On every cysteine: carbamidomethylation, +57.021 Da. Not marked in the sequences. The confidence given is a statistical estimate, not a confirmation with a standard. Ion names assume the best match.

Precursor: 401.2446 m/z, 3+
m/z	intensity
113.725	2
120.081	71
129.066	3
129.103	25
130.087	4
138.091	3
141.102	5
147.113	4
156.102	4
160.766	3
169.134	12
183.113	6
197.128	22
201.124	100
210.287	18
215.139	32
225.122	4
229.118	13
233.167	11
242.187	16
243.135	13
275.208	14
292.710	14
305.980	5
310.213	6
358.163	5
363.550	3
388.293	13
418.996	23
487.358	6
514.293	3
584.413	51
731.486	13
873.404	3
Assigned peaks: imm. F (120.081); y(1)-H2O (129.103); y(1)-NH3 (130.087); y(1) (147.113); internal PV-CO (169.134); internal PV (197.128); a(2) (201.124); internal LE-CO (215.139); internal LE-H2O (225.122); b(2) (229.118); internal LK (242.187); internal LE (243.135); y(2) (275.208); y(5)++ (292.710); internal PVL (310.213); b(3) (358.163); y(3) (388.293); y(4) (487.358); y(5) (584.413); y(6) (731.486)
Proposed sequence: DLELFPVLKK
Probability correct: 0.99
Formula: C58H96N12O15
Error: +0.1 ppm
Explained intensity: 83%
Cleavages seen: 8 of 9
Taxon: Clostridioides difficile
Residues whose order the peaks leave open: D1-L2

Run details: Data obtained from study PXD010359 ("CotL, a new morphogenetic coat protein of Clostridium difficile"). This one is from Clostridioides difficile 630. Recorded for this sample: strain: 630; material: spores; extract: total spore proteins, urea 8 M. Protease for the digest: trypsin. These are HCD spectra acquired on Q Exactive HF.